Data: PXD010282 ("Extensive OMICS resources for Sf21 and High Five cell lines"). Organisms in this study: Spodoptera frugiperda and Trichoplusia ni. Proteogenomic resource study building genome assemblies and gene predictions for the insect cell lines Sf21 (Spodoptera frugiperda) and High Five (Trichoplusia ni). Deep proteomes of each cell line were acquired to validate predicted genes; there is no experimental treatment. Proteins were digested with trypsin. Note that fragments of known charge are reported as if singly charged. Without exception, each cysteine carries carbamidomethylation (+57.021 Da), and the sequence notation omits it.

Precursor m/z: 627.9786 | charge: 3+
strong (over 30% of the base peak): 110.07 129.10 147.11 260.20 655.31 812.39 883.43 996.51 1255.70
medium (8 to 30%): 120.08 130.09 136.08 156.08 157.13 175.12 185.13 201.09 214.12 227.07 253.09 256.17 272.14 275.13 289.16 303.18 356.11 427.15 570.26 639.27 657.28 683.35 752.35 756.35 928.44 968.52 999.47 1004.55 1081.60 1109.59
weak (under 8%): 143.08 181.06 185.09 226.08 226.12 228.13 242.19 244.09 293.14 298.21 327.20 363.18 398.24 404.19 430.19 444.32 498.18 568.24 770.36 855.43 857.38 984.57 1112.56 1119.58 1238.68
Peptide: QDEAAAALLAATTPQHHH (prob. 0.99)
Modifications: none; Molecular formula: C80H124N26O27; Calculated mass: 1880.9129 Da; Error: +0.6 ppm; Cleavages seen: 10 of 17; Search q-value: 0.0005; Measured neutral mass: 1880.914 Da; Peptide ends: one end was not made by the enzyme
Peak labels: 156.08 is y(1); 293.14 is y(2); 430.19 is y(3); 655.31 is y(5); 756.35 is y(6); 928.44 is y(8); 999.47 is y(9); 1112.56 is y(10); 244.09 is b(2); 657.28 is b(7); 770.36 is b(8); 275.13 is y(2)-H2O; 226.08 is b(2)-H2O; 227.07 is b(2)-NH3; 356.11 is b(3)-NH3; 427.15 is b(4)-NH3; 498.18 is b(5)-NH3; 568.24 is b(6)-H2O; 639.27 is b(7)-H2O; 752.35 is b(8)-H2O; 214.12 is int(AAA); 256.17 is int(AAL); 327.20 is int(AAAL); 363.18 is int(PQH); 110.07 is immonium H